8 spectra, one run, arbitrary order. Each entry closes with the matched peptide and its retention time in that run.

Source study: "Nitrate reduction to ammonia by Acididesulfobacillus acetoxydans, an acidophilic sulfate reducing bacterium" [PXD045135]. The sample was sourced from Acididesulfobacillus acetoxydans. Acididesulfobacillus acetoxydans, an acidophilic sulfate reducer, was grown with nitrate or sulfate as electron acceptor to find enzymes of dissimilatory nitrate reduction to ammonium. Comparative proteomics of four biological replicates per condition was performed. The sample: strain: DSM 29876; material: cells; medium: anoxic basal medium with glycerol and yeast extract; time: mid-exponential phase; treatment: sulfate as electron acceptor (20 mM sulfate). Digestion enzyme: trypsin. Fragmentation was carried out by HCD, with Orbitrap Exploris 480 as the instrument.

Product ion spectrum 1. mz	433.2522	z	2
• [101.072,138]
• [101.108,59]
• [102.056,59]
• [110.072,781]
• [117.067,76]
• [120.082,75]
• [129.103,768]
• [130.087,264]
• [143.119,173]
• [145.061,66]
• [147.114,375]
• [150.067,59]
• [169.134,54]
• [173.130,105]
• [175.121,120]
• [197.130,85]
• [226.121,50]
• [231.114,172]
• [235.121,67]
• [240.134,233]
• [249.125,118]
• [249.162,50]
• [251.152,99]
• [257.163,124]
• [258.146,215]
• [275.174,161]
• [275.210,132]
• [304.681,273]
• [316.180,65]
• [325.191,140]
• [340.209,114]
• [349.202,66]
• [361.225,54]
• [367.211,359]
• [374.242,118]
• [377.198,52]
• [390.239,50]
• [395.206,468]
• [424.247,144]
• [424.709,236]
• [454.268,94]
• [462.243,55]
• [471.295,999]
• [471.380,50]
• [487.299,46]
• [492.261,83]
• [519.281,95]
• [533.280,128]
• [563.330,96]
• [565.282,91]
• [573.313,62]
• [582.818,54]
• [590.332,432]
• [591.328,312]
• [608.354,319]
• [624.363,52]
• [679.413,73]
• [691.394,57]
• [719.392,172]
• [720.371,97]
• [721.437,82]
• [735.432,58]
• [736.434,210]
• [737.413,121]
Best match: GSLHPVQK 99%
Annotation: y1+ at 147.114, y2+ at 275.174, y3+ at 374.242, y4+ at 471.295, y5+ at 608.354, y5++ at 304.681, y6+ at 721.437, y6++ at 361.225, b2+ at 145.061, b3+ at 258.146, b4+ at 395.206, b5+ at 492.261, b6+ at 591.328, b7+ at 719.392, y1-H2O+ at 129.103, y1-NH3+ at 130.087, y2-H2O+ at 257.163, y4-NH3+ at 454.268, b3-H2O+ at 240.134, b4-H2O+ at 377.198, b6-H2O+ at 573.313, a2+ at 117.067, a4+ at 367.211, a6+ at 563.330, a7+ at 691.394, precursor-H2O++ at 424.247, int PV-CO at 169.134, int PV at 197.130, int HP at 235.121, int LH at 251.152, int PVQ at 325.191, immonium Q at 101.072, immonium K at 101.108, immonium H at 110.072
Eluted at 5.5 min

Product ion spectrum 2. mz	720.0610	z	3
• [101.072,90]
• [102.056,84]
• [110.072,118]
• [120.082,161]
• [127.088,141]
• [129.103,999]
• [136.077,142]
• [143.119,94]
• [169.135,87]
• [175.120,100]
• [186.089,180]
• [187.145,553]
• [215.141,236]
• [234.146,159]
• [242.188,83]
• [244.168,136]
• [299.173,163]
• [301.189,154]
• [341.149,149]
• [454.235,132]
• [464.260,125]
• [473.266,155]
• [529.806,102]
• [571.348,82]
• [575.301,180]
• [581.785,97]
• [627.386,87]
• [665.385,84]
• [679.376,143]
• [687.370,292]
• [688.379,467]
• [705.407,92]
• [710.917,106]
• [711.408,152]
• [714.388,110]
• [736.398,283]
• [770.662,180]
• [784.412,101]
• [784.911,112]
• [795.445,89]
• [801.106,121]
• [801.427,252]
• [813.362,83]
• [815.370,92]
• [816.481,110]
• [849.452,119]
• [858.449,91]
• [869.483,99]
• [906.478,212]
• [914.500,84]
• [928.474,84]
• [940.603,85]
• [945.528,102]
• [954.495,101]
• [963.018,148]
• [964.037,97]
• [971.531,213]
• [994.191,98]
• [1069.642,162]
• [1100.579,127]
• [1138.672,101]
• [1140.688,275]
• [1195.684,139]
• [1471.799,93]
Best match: DGRFVLKELEGLNPENLKS 99%
Annotation: y2+ at 234.146, y6+ at 687.370, y7+ at 801.427, y8+ at 914.500, y9+ at 971.531, y10+ at 1100.579, b5+ at 575.301, b6+ at 688.379, b7+ at 816.481, b8+ at 945.528, b8++ at 473.266, b9++ at 529.806, b12++ at 679.376, b13+ at 1471.799, b13++ at 736.398, b15++ at 849.452, b16++ at 906.478, b17++ at 963.018, y9-NH3+ at 954.495, b8-NH3+ at 928.474, b8-H2O++ at 464.260, precursor-NH3+++ at 714.388, int NPE at 341.149, int LNPE at 454.235, immonium E at 102.056, immonium F at 120.082
Eluted at 35.2 min

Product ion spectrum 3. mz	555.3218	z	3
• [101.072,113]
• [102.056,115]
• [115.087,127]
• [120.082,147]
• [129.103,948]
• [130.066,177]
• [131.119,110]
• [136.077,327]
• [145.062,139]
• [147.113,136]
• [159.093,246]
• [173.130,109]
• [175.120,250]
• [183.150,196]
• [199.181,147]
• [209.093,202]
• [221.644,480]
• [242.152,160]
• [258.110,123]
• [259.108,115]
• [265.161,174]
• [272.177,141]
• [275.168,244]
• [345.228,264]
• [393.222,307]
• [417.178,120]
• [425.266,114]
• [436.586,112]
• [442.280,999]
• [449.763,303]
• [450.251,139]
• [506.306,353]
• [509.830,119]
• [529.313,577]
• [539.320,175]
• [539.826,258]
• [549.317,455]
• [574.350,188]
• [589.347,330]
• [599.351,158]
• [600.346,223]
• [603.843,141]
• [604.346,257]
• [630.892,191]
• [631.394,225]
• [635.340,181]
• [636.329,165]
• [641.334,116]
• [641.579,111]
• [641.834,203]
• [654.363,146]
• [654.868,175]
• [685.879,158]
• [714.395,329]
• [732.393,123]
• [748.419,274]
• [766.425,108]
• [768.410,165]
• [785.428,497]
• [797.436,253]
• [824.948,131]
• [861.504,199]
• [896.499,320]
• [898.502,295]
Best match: QPLQWLLANAPKER 90%
Annotation: y1+ at 175.120, y4+ at 529.313, y4++ at 265.161, y5+ at 600.346, y6+ at 714.395, y7+ at 785.428, y7++ at 393.222, y8+ at 898.502, y8++ at 449.763, y9++ at 506.306, y10++ at 599.351, b6+ at 766.425, y7-NH3+ at 768.410, y11-H2O++ at 654.363, y11-NH3++ at 654.868, b2-NH3+ at 209.093, b5-H2O+ at 635.340, b5-NH3+ at 636.329, b6-H2O+ at 748.419, b7-H2O+ at 861.504, a1+ at 101.072, precursor-H2O+++ at 549.317, immonium E at 102.056, immonium W at 159.093
Eluted at 31.8 min

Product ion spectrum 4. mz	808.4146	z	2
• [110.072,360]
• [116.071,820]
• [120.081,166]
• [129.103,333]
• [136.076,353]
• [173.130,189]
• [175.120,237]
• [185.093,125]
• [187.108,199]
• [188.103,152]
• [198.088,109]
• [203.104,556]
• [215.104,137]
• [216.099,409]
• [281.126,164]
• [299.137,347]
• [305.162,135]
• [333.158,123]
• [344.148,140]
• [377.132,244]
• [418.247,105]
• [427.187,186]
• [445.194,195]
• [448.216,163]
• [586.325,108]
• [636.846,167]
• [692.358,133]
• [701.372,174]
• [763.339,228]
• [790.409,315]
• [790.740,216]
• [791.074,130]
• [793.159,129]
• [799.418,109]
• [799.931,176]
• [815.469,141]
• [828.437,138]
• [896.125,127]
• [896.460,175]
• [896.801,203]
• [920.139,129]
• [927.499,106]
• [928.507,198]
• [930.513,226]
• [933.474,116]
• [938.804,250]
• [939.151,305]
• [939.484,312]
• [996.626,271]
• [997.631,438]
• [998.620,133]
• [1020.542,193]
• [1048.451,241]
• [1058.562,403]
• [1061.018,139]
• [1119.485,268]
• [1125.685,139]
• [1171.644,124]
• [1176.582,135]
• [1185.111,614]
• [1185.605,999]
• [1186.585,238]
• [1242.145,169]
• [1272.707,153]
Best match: DVETIQDDKQGVIR 90%
Annotation: y1+ at 175.120, y7+ at 815.469, y8+ at 930.513, y9+ at 1058.562, y10+ at 1171.644, y10++ at 586.325, y11+ at 1272.707, y11++ at 636.846, y12++ at 701.372, b2+ at 215.104, b3+ at 344.148, b4+ at 445.194, y12-H2O++ at 692.358, b4-H2O+ at 427.187, a2+ at 187.108, precursor-H2O++ at 799.418
Eluted at 25.7 min

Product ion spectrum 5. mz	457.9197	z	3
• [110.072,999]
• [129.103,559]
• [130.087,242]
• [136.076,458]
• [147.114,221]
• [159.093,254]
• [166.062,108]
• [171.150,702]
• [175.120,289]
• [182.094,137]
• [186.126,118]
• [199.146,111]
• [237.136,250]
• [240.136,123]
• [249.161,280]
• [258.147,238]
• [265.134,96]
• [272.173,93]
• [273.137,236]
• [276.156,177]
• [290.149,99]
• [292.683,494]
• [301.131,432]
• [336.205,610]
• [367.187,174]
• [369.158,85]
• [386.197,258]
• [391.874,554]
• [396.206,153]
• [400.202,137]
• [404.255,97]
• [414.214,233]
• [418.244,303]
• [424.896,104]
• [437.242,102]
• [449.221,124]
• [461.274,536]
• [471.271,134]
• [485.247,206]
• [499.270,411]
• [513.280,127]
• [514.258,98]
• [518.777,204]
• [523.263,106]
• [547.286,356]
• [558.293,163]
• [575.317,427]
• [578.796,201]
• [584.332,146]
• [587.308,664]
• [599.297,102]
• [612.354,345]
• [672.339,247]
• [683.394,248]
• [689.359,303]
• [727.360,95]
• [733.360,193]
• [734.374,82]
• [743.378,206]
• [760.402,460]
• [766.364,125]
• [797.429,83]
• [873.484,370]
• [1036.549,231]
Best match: VVHYLANNGKEK 99%
Annotation: y1+ at 147.114, y2+ at 276.156, y3+ at 404.255, y4+ at 461.274, y5+ at 575.317, y6+ at 689.359, y7+ at 760.402, y8+ at 873.484, y8++ at 437.242, y9+ at 1036.549, y9++ at 518.777, y10++ at 587.308, y10+++ at 391.874, y11+++ at 424.896, b2+ at 199.146, b3+ at 336.205, b4+ at 499.270, b5+ at 612.354, b6+ at 683.394, b7+ at 797.429, y1-H2O+ at 129.103, y1-NH3+ at 130.087, y2-H2O+ at 258.147, y5-NH3+ at 558.293, y6-NH3+ at 672.339, y7-NH3+ at 743.378, y10-NH3++ at 578.796, a2+ at 171.150, a4+ at 471.271, int GK at 186.126, int VH at 237.136, int HY-CO at 273.137, int HY at 301.131, int VHY at 400.202, int HYL at 414.214, immonium H at 110.072, immonium Y at 136.076
Eluted at 6.7 min

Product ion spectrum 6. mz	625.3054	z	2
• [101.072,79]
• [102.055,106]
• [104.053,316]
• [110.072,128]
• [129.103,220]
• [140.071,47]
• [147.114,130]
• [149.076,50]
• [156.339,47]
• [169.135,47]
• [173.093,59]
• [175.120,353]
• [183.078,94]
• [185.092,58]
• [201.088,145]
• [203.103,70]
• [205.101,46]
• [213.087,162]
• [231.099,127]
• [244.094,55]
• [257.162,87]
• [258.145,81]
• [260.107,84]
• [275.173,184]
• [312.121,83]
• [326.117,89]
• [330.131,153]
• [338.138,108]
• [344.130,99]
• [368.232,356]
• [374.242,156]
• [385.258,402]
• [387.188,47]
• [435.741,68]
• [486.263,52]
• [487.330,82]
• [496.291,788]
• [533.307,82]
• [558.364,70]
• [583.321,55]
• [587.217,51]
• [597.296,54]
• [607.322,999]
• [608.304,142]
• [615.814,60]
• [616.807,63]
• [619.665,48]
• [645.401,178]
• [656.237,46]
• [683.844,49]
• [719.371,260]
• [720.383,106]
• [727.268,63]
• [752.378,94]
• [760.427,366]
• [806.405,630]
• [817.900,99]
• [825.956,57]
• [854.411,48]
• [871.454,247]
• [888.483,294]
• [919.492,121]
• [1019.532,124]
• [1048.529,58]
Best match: ETMQDSALVQK 90%
Annotation: y1+ at 147.114, y2+ at 275.173, y3+ at 374.242, y4+ at 487.330, y5+ at 558.364, y6+ at 645.401, y7+ at 760.427, y8+ at 888.483, y9+ at 1019.532, b2+ at 231.099, y1-H2O+ at 129.103, y2-H2O+ at 257.162, y2-NH3+ at 258.145, y8-NH3+ at 871.454, y8-H2O++ at 435.741, b2-H2O+ at 213.087, b3-H2O+ at 344.130, b5-H2O+ at 587.217, a1+ at 102.055, a2+ at 203.103, int DSAL at 387.188, immonium Q at 101.072, immonium M at 104.053
Eluted at 13.0 min

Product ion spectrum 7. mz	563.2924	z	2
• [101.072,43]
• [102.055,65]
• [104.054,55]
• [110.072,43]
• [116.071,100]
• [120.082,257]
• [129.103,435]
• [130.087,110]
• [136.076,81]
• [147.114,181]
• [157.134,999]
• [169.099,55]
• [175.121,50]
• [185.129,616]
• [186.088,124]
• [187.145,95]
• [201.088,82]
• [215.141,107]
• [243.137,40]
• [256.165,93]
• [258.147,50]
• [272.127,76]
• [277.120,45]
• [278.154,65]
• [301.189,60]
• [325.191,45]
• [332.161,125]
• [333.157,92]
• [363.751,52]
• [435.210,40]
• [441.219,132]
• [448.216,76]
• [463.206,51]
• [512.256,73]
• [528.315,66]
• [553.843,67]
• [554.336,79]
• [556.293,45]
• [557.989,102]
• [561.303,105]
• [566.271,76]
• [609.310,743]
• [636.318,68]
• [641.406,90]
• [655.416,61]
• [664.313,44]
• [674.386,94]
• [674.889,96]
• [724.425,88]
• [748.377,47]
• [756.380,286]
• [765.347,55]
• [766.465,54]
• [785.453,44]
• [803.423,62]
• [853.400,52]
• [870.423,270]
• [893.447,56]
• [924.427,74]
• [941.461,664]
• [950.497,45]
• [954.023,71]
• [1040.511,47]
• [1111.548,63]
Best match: ALANFPAYMK 99%
Annotation: y1+ at 147.114, y2+ at 278.154, y3+ at 441.219, y4+ at 512.256, y5+ at 609.310, y6+ at 756.380, y7+ at 870.423, y8+ at 941.461, b2+ at 185.129, b3+ at 256.165, y1-H2O+ at 129.103, y1-NH3+ at 130.087, y7-NH3+ at 853.400, y8-NH3+ at 924.427, a2+ at 157.134, int PA at 169.099, int AN at 186.088, int PAY at 332.161, int ANF at 333.157, int PAYM at 463.206, immonium M at 104.054, immonium F at 120.082, immonium Y at 136.076
Likely co-fragmented peptide: SSFELLSEGR (2+), giving y1+ at 175.121, y4+ at 448.216, y5+ at 561.303, y6+ at 674.386, y8+ at 950.497
Eluted at 26.0 min

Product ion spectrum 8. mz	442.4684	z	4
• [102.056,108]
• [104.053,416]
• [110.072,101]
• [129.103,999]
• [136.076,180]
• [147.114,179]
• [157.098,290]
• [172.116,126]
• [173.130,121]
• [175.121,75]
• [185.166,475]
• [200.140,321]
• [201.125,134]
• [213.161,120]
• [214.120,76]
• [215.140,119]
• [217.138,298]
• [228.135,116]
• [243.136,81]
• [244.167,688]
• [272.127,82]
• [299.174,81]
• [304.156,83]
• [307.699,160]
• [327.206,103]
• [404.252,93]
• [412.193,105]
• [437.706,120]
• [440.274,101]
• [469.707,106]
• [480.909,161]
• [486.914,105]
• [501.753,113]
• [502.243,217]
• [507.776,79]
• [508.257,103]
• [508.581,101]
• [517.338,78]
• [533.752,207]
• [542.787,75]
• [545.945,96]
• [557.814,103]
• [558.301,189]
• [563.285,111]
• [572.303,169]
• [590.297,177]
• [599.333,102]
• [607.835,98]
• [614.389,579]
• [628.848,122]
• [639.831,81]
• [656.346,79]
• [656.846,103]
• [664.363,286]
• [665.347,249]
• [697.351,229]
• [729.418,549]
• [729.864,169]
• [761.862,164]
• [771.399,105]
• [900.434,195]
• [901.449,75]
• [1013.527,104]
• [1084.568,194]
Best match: MIEDVLKDSEERM[+15.9949]R 99%
Annotation: y1+ at 175.121, y4++ at 304.156, y6++ at 412.193, y7++ at 469.707, y8++ at 533.752, y9++ at 590.297, y10++ at 639.831, y11++ at 697.351, y12++ at 761.862, y12+++ at 508.257, y13+++ at 545.945, y7-CH4SO++ at 437.706, y8-CH4SO++ at 501.753, y9-CH4SO++ at 558.301, y10-CH4SO++ at 607.835, y11-CH4SO++ at 665.347, y12-CH4SO++ at 729.864, a2+ at 217.138, immonium E at 102.056, immonium M at 104.053
Eluted at 18.2 min